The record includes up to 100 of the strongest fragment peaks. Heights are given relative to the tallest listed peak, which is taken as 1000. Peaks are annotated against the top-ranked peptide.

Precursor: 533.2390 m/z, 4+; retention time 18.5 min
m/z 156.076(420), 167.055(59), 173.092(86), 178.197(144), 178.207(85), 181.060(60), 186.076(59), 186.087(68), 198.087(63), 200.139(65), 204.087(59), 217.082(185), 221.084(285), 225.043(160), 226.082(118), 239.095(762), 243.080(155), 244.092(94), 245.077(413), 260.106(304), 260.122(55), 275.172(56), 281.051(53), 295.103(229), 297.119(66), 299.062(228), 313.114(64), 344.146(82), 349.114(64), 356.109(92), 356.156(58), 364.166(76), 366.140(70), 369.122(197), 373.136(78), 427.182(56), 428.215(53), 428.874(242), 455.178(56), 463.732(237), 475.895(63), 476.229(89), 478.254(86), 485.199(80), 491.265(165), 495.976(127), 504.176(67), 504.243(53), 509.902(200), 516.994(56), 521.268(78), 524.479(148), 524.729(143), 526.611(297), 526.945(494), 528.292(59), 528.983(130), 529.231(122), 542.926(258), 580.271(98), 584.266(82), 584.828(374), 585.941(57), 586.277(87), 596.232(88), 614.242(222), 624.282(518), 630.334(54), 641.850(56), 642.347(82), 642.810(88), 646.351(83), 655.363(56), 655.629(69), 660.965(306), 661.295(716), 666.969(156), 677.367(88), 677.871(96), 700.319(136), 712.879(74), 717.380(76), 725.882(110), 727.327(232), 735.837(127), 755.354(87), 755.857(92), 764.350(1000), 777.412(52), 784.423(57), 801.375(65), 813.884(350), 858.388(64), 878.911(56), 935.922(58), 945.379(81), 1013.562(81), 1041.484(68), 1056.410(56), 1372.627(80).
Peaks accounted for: 764.350 is y(14)^2 | 624.282 is y(17)^3 | 156.076 is y(1) | 813.884 is y(15)^2 | 260.106 is b(2) | 542.926 is y(15)^3 | 428.874 is y(11)^3 | 463.732 is y(8)^2 | 727.327 is y(6) | 614.242 is y(5) | 509.902 is y(14)^3 | 666.969 is y(18)^3 | 243.080 is b(2)-NH3 | 700.319 is y(12)^2 | 528.983 is precursor-NH3^4 | 735.837 is y(13)^2 | 529.231 is precursor-NH3^4+i | 244.092 is GAD internal | 596.232 is y(5)-H2O | 642.810 is y(11)^2 | 586.277 is y(16)^3+i | 344.146 is DEV internal | 485.199 is y(4) | 373.136 is QDE internal | 364.166 is y(6)^2 | 1041.484 is y(9) | 504.176 is b(4) | 935.922 is y(17)^2 | 356.156 is y(3) | 585.941 is y(16)^3 | 428.215 is y(7)^2
Suggested sequence: MQDEVGADDKDAKIEEAEH
P(correct): 99%
Modifications: none; Monoisotopic mass: 2128.9219 Da; Precursor error: +2.3 ppm; Intensity explained: 39%; Backbone bonds with an ion: 16 of 18; Source protein: 14-3-3 domain-containing protein (LOC112276004, A9SYH4); Organism: Physcomitrium patens; Measured neutral mass: 2128.927 Da

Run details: Sample from Physcomitrium patens. Experimental condition: material: gametophore; extract: endogenous peptides. The experiment did not involve protease digestion of the sample. Recorded with HCD fragmentation (instrument: Q Exactive HF).